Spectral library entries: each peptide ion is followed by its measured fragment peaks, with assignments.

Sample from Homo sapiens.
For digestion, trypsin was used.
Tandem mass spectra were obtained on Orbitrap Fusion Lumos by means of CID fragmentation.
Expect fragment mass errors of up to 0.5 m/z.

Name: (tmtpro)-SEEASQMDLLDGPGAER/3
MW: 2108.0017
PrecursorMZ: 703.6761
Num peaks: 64
304.12 8 y2
361.58 5
375.15 10 y3
395.86 6
404.87 7
451.35 12
459.84 5
468.91 20 b6^2
529.25 32 y5
530.30 7 y5 iso1
534.39 14 b7^2
564.35 14
565.35 7
566.34 5
575.10 5
583.01 5
586.21 82 y6
587.20 30
588.12 9
589.31 6
591.96 39 b8^2
592.90 4
639.63 6
648.46 100 b9^2
649.34 9
650.31 8
651.36 4
668.15 6
679.49 7
681.49 5
683.22 12 y7-H2O
684.35 6 y7-H2O iso1
686.28 13 y13-NH3^2 or y13-H2O^2
687.18 4
691.95 8
694.74 7 y13^2
695.37 14
697.91 7
717.39 6
721.33 24 b4
722.26 7 b4 iso1
753.44 8
762.29 10 b11^2
764.78 12
772.47 6
773.82 12
791.09 21 b12^2
796.27 6
814.35 20 y8
815.49 9 y8 iso1
830.16 5
830.84 4
868.39 9 b14^2
894.74 9
903.69 21 b15^2
904.38 8
936.42 9 b6
937.42 5 b6 iso1
968.11 7 b16^2
1042.43 7 y10
1043.55 4 y10 iso1
1067.52 6 b7
1182.40 11 b8
1183.43 5 b8 iso1
Assignment confidence: 99%

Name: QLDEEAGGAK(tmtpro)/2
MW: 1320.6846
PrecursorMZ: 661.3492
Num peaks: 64
245.02 4
305.28 14
321.20 6
356.02 7
376.27 6
404.18 5
427.12 6
446.03 8
451.32 76 y1
452.15 6 y1 iso1
469.32 9
470.28 5
497.07 5
522.37 16 y2
540.80 5 y8^2
548.26 5
561.39 12 y3-H2O
579.32 30 y3
580.31 6 y3 iso1
581.30 5
587.21 5 a5
597.26 8 y9^2 or b5-H2O
598.17 15 b5-NH3
599.11 5 b5-NH3 iso1
612.44 8
615.18 13 b5
617.30 7
618.32 8 y4-H2O
626.28 5
628.43 18
629.18 11
633.32 10
636.35 49 y4
637.33 7 y4 iso1
640.10 7
641.01 5
643.37 80
644.38 12
645.10 5
649.32 5
651.37 8
652.44 100 precursor-H2O^2
653.30 5
655.40 14
666.34 5
669.22 5 b6-NH3
686.27 12 b6
707.45 34 y5
708.38 8 y5 iso1
724.37 6
726.38 6 b7-NH3
743.26 7 b7
783.35 9 b8-NH3
784.42 5 b8-NH3 iso1
823.65 12
836.53 7 y6
853.37 7 b9-H2O
854.34 8 b9-NH3
871.33 26 b9
872.36 9 b9 iso1
913.14 8
965.44 7 y7
1080.49 10 y8
1167.49 5
Assignment confidence: 99%